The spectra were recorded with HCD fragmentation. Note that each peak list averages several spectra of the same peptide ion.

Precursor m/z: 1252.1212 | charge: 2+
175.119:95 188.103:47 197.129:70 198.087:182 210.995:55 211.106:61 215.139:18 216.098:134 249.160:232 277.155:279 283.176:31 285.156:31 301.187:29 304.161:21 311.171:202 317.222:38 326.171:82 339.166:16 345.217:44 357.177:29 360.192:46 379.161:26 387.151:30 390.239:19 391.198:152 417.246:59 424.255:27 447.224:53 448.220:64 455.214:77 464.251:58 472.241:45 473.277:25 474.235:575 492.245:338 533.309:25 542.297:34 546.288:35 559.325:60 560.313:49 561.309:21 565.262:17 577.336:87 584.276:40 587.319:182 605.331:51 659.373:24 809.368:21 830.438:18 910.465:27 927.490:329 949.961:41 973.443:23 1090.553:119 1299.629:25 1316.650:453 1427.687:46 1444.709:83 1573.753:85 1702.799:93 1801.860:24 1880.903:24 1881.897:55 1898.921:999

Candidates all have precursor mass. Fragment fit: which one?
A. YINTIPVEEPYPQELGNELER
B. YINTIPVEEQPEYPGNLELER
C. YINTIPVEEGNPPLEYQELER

Which one? B, YINTIPVEEQPEYPGNLELER.

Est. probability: 99%
Labelled peaks: 175.119 = y1; 188.103 = internal-NT-CO; 197.129 = internal-PV; 198.087 = internal-NT-H2O; 215.139 = internal-TI; 216.098 = internal-NT; 249.160 = a2; 277.155 = b2; 285.156 = internal-GNL; 304.161 = y2; 326.171 = internal-PVE; 339.166 = internal-NLE-H2O; 357.177 = internal-NLE; 387.151 = internal-EEQ; 391.198 = b3; 417.246 = y3; 455.214 = internal-PVEE; 464.251 = a4; 474.235 = b4-H2O; 492.245 = b4; 546.288 = y4; 577.336 = a5; 587.319 = b5-H2O; 605.331 = b5; 659.373 = y5; 830.438 = y7; 910.465 = y8-NH3; 927.490 = y8; 949.961 = y16²⁺; 1090.553 = y9; 1299.629 = y11-NH3; 1316.650 = y11; 1427.687 = y12-NH3; 1444.709 = y12; 1573.753 = y13; 1702.799 = y14; 1801.860 = y15; 1880.903 = y16-H2O; 1881.897 = y16-NH3; 1898.921 = y16